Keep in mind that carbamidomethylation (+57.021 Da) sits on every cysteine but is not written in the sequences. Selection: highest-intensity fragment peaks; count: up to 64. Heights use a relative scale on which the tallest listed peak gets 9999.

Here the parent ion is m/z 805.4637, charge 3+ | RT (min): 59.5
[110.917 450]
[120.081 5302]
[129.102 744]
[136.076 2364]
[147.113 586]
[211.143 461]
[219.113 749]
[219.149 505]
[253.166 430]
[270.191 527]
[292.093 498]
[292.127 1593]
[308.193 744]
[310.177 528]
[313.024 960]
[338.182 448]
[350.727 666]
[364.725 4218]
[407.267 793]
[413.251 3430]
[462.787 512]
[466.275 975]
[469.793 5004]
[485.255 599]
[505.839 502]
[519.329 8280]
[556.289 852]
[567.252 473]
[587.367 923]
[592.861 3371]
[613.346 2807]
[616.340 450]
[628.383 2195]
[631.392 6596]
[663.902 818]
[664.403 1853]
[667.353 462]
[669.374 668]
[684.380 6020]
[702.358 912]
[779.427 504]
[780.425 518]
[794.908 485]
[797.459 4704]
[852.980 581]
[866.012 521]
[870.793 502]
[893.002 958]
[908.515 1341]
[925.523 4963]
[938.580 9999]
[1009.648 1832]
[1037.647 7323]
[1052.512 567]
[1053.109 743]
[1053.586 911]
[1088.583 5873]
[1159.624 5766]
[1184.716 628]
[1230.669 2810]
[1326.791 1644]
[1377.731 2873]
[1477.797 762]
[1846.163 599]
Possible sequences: {"IRFTLPPLVFAAYQLAFRYK": "almost certain, 99%"}
Theoretical neutral mass: 2413.3674 Da
Matched intensity: 85%
Bond coverage: 16 of 19
From protein: Vacuolar protein sorting-associated protein 35 (VPS35, Q96QK1)
Protein positions: 525-544
Protein's organism: Homo sapiens
Observed mass: 2413.369 Da
Stretches of unproven order: I1-R2, F3-L5
Assigned peaks:
[110.917 450] ?
[120.081 5302] F immonium
[129.102 744] y1-H2O
[136.076 2364] Y immonium
[147.113 586] y1
[211.143 461] int. LP
[219.113 749] int. FA
[219.149 505] ?
[253.166 430] b2-NH3
[270.191 527] b2
[292.093 498] ?
[292.127 1593] int. YQ
[308.193 744] ?
[310.177 528] y2
[313.024 960] ?
[338.182 448] ?
[350.727 666] ?
[364.725 4218] b6++
[407.267 793] int. PPLV
[413.251 3430] b7++
[462.787 512] ?
[466.275 975] y3
[469.793 5004] b8++
[485.255 599] ?
[505.839 502] ?
[519.329 8280] b9++
[556.289 852] ?
[567.252 473] ?
[587.367 923] ?
[592.861 3371] b10++
[613.346 2807] y4
[616.340 450] ?
[628.383 2195] b11++
[631.392 6596] b5
[663.902 818] b12++
[664.403 1853] ?
[667.353 462] y5-NH3
[669.374 668] ?
[684.380 6020] y5
[702.358 912] ?
[779.427 504] ?
[780.425 518] ?
[794.908 485] ?
[797.459 4704] y6
[852.980 581] ?
[866.012 521] b15++
[870.793 502] ?
[893.002 958] b16-NH3++
[908.515 1341] ?
[925.523 4963] y7
[938.580 9999] b8
[1009.648 1832] a9
[1037.647 7323] b9
[1052.512 567] ?
[1053.109 743] b18++
[1053.586 911] ?
[1088.583 5873] y8
[1159.624 5766] y9
[1184.716 628] b10
[1230.669 2810] y10
[1326.791 1644] b12
[1377.731 2873] y11
[1477.797 762] ?
[1846.163 599] ?

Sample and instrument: The sample was obtained from Homo sapiens. Digestion enzyme: trypsin. Fragmented using HCD.